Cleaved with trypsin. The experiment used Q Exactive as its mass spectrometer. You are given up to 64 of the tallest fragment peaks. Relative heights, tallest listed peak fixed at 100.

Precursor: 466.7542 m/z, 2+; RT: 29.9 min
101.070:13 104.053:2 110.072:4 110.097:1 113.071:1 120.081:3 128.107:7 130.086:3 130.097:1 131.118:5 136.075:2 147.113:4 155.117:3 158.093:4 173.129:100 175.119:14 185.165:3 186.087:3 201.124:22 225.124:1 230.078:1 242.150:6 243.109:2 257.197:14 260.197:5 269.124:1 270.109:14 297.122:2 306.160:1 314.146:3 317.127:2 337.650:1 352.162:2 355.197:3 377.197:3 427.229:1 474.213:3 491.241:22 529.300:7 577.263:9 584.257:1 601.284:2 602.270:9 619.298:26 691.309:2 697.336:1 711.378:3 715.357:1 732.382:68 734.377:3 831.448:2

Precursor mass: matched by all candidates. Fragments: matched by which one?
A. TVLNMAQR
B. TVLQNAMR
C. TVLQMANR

Which one? B, TVLQNAMR. Matched fragment ions of the b and y series: 5 for A, 8 for B and 6 for C.

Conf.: very strong
Ion assignments: {"101.07": "imm. Q", "104.05": "imm. M", "158.09": "y1-NH3+", "173.13": "a2+", "175.12": "y1+", "186.09": "int. NA", "201.12": "b2+", "242.15": "int. LQ", "243.11": "int. QN", "306.16": "y2+", "314.15": "int. QNA", "317.13": "int. NAM", "377.20": "y3+", "427.23": "int. LQNA", "474.21": "y4-NH3+", "491.24": "y4+", "602.27": "y5-NH3+", "619.30": "y5+", "715.36": "y6-NH3+", "732.38": "y6+", "831.45": "y7+"}